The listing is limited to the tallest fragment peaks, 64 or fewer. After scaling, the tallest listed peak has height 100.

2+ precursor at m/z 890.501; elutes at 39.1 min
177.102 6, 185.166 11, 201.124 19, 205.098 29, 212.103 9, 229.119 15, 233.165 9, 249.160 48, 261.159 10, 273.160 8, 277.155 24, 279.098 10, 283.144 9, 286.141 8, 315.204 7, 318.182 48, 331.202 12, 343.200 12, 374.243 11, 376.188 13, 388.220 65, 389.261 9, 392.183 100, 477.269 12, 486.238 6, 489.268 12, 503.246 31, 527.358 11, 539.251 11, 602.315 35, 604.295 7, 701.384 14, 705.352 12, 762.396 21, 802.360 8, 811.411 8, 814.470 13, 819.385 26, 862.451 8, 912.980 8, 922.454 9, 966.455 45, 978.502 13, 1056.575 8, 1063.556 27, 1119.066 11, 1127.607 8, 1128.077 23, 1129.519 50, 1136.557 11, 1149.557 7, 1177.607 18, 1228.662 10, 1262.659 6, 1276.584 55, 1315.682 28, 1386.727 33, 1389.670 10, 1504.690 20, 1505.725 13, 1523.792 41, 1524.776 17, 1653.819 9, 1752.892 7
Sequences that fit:
1) ASAIITQLYEYPIIGK, 0.60
Precursor neutral mass: 1778.987 Da
Fragment assignments:
| m/z | ion |
|---|---|
| 343.200 | b(4) |
| 527.358 | y(5) |
| 212.103 | b(3)-H2O |
| 315.204 | a(4) |
Likely also present: LYDIFYFNTDDNLK [z=2] - b(2) 277.155, y(3) 374.243, b(3) 392.183, y(4) 489.268, y(5) 604.295, y(7) 819.385, y(8) 966.455, y(9) 1129.519, y(10) 1276.584, y(11) 1389.670, y(12) 1504.690

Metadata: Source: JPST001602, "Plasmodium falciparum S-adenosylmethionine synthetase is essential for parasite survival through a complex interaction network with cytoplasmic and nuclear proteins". Experimental condition: organism: Plasmodium falciparum; strain: NF54; extract: streptavidin pull-down of biotinylated proteins; method: nanoLC-MS/MS Orbitrap Exploris 480 DDA positive mode. Proteolytic enzyme: trypsin. The spectra were recorded with HCD fragmentation.